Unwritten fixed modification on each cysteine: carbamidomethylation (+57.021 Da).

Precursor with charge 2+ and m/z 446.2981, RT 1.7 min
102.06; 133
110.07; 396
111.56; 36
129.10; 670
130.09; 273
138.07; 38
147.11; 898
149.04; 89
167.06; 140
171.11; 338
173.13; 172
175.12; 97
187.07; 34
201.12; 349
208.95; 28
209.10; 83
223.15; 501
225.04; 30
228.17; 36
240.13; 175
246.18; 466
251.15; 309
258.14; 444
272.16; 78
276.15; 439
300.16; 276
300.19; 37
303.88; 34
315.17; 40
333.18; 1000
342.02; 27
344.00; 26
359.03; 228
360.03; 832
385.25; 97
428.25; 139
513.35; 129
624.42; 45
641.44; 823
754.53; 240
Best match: HIKKPIR
How sure: 0.99
Also possible: none
Mods: none | Precursor mass error: +0.3 ppm | Intensity explained: 26% | Bond coverage: 5 of 6 | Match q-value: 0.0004 | Neutral mass: 890.582 Da
Annotation:
mz,ion
175.12,y(1) +R
385.25,y(3) +PI
513.35,y(4) +K
641.44,y(5) +K
754.53,y(6) +I
251.15,b(2) +HI
624.42,y(5)-NH3
223.15,a(2)
110.07,H immonium

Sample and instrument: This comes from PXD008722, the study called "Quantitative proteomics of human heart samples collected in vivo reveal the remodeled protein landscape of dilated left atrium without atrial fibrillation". Organism(s): Homo sapiens. Conditions of this sample: material: right atrium biopsy; clinical group: mitral valve regurgitation; fraction: 11. Protein cleavage by trypsin. The mass spectrometer used was Q Exactive, with HCD as the fragmentation method.